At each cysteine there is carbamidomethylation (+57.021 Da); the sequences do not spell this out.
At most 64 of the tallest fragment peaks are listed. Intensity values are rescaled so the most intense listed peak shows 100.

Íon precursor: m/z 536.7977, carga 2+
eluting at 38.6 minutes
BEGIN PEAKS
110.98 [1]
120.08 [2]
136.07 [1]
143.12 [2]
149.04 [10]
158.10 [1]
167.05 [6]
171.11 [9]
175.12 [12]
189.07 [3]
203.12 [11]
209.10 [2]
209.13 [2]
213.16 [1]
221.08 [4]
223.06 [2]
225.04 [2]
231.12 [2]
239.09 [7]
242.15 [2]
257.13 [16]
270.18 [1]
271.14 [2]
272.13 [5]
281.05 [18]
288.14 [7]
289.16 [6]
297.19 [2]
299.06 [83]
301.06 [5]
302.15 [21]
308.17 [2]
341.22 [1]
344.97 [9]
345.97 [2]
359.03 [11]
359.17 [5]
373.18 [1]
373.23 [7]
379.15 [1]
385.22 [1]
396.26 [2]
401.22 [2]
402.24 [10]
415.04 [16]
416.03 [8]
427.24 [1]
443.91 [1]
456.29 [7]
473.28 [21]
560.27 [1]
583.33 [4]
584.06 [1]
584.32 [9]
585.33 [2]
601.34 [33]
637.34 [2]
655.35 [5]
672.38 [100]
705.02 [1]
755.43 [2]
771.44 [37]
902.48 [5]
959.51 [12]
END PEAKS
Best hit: LGMVAQALNR
Posterior probability: 0.99
Modified residues: none
Molecular formula: C45H81N15O13S
Calculated monoisotopic mass: 1071.5859 Da
Bonds covered: 9 of 9
Neutral mass: 1071.581 Da
Labelled peaks: 175.12 -> y1 +R, 289.16 -> y2 +N, 402.24 -> y3 +L, 473.28 -> y4 +A, 601.34 -> y5 +Q, 672.38 -> y6 +A, 771.44 -> y7 +V, 902.48 -> y8 +M, 959.51 -> y9 +G, 171.11 -> b2 +LG, 302.15 -> b3 +M, 401.22 -> b4 +V, 272.13 -> y2-NH3, 385.22 -> y3-NH3, 584.32 -> y5-NH3, 655.35 -> y6-NH3, 143.12 -> a2, 373.23 -> a4, 189.07 -> int. GM, 203.12 -> int. MV-CO, 231.12 -> int. MV, 271.14 -> int. AQA, 288.14 -> int. GMV, 359.17 -> int. GMVA

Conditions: Biological source: Homo sapiens. The spectra were recorded with HCD fragmentation.